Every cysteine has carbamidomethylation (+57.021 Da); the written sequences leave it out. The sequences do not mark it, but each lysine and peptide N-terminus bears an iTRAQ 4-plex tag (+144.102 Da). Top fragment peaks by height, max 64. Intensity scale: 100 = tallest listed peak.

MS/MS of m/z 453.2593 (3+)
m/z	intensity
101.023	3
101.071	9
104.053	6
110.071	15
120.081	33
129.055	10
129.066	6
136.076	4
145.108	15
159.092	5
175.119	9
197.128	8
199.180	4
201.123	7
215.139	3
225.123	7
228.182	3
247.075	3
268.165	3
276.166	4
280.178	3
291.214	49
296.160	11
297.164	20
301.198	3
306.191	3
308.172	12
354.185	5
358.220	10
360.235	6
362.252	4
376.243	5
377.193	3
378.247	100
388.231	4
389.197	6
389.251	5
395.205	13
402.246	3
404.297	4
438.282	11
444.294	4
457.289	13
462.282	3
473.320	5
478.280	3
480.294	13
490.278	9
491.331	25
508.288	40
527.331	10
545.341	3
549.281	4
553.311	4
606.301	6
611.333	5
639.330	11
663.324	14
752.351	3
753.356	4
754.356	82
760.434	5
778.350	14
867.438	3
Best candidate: YSLMDLLSK (confidence 99%)
Mods: only the fixed ones | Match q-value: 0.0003
Peaks accounted for:
378.247 → y2
754.356 → b5
291.214 → y1
508.288 → b3
491.331 → y3
145.108 → whole tag
395.205 → b2
480.294 → a3
308.172 → b1
639.330 → b4
490.278 → b3-H2O
201.123 → internal SL
104.053 → imm. M
360.235 → y2-H2O
473.320 → y3-H2O
611.333 → a4
136.076 → imm. Y
867.438 → b6
377.193 → b2-H2O
280.178 → a1
247.075 → internal MD

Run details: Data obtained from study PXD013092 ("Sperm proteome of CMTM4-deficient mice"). Sample: Mus musculus. Conditions of this sample: material: sperm; itraq mix: Cmtm4 knockout and wild type. Digest: trypsin. Instrument: Q Exactive.